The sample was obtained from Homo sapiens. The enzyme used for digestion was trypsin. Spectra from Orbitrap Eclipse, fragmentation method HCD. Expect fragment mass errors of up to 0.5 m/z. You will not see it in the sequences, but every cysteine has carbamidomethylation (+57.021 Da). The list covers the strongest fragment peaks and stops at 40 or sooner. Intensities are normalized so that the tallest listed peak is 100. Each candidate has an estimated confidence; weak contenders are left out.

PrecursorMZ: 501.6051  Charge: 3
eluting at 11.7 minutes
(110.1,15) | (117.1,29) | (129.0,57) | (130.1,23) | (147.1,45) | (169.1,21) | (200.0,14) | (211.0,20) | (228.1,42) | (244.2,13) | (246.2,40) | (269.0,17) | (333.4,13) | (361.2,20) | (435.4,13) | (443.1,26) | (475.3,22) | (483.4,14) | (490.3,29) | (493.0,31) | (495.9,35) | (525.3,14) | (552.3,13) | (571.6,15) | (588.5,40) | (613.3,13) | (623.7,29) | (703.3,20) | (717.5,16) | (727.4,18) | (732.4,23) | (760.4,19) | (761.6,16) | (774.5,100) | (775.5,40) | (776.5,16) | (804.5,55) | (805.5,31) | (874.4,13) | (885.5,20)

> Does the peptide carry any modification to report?
Nope.

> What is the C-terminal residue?
K, lysine.

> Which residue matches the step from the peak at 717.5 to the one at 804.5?
For a gap of 87.0, the match is serine (S), with residue mass 87.0.

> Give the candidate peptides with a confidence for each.
KKPCGQSEINTLK, probability 0.99

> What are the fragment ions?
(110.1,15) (?) | (117.1,29) (?) | (129.0,57) (y1-H2O or b2^2) | (130.1,23) (?) | (147.1,45) (y1) | (169.1,21) (?) | (200.0,14) (?) | (211.0,20) (?) | (228.1,42) (?) | (244.2,13) (?) | (246.2,40) (?) | (269.0,17) (?) | (333.4,13) (?) | (361.2,20) (y3) | (435.4,13) (?) | (443.1,26) (?) | (475.3,22) (y4) | (483.4,14) (?) | (490.3,29) (?) | (493.0,31) (?) | (495.9,35) (?) | (525.3,14) (?) | (552.3,13) (?) | (571.6,15) (?) | (588.5,40) (y5) | (613.3,13) (?) | (623.7,29) (y11^2) | (703.3,20) (?) | (717.5,16) (y6) | (727.4,18) (?) | (732.4,23) (?) | (760.4,19) (?) | (761.6,16) (?) | (774.5,100) (?) | (775.5,40) (?) | (776.5,16) (?) | (804.5,55) (y7) | (805.5,31) (y7 isotope) | (874.4,13) (?) | (885.5,20) (?)